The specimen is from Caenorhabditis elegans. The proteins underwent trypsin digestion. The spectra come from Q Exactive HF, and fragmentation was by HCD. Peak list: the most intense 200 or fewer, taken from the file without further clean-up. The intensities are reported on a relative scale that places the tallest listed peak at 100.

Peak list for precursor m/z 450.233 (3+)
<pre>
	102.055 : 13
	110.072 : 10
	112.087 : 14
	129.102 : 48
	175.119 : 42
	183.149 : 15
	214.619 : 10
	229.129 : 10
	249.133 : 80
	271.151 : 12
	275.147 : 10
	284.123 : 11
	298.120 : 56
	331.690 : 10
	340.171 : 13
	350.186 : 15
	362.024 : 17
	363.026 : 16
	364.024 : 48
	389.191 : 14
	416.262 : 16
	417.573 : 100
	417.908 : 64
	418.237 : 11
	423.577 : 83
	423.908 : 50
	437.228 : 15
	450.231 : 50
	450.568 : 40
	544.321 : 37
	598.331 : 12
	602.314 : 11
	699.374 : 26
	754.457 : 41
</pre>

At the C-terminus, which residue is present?
Arginine [R].

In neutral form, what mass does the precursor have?
1347.677 Da, calculated as (m/z − 1.00728) × 3.

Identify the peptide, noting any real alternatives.
1. RDRS(ph)PIQAVAR 99%

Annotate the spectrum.
175.119: y1, 416.262: y4, 544.321: y5, 754.457: y7, 214.619: b3++, 298.120: b4++, 229.129: y2-NH3, 249.133: b4-H3PO4++, 417.573: parent-H3PO4+++, 450.231: parent+++, 112.087: imm. R-NH3, 417.908: parent-H3PO4+++ isotope, 450.568: parent+++ isotope

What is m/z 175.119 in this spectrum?
m/z 175.119 corresponds to y1, i.e. the last residue (R), charge 1+.